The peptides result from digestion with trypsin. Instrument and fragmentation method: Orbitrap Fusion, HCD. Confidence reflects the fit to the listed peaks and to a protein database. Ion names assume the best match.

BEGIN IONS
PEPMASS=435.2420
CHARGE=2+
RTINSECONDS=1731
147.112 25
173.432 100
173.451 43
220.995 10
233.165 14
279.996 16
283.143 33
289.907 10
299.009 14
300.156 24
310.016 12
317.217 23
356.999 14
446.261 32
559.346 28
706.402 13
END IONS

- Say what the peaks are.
  147.112 = y1 +K, 317.217 = y3 +GL, 446.261 = y4 +E, 559.346 = y5 +I, 706.402 = y6 +F, 283.143 = a2, 300.156 = int IEG

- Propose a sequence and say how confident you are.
  YFIEGLK
Chance of being right: 0.99
Not ruled out: none

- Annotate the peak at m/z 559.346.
  What appears at m/z 559.346 is y5, namely the last 5 residues (IEGLK), charge 1+.

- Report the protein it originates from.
  Beta sliding clamp (dnaN, Q18C88), residues 321 to 327.

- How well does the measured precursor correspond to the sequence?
  Theoretical m/z 435.2420; mass error 0.0 ppm.